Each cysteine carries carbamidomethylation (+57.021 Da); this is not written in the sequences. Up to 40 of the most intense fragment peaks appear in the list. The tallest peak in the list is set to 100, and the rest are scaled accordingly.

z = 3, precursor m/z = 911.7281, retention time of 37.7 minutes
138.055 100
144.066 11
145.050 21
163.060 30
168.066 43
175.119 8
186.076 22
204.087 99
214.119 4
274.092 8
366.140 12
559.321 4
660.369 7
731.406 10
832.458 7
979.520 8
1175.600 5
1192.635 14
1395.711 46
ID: VN(HexNAc2Hex7)FTATAEALR
Chance of being right: 0.90
Modifications: an N-glycan of composition HexNAc2Hex7 on N2
Calculated mass: 2732.1533 Da
Matched intensity: 86%
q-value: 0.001
Source protein: Pregnancy zone protein (LOC100061763, F6REX3)
Protein's organism: Equus caballus
Residues whose order the peaks leave open: V1-N2, A7-L10
Labelled peaks: 138.055 is oxonium HexNAc fragment; 144.066 is oxonium HexNAc fragment; 168.066 is oxonium HexNAc-2H2O; 175.119 is y1; 186.076 is oxonium HexNAc-H2O; 204.087 is oxonium HexNAc; 214.119 is b2; 366.140 is oxonium HexHexNAc; 559.321 is y5; 660.369 is y6; 731.406 is y7; 832.458 is y8; 979.520 is y9; 1192.635 is Y0; 1395.711 is Y1

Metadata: The sample derives from Equus caballus. Conditions of this sample: material: synovial fluid; health: osteochondrosis; extract: ProteoMiner low-abundance protein enrichment, on-bead tryptic digest. The proteins were cleaved with trypsin. The mass spectrometer used for acquisition was Q Exactive.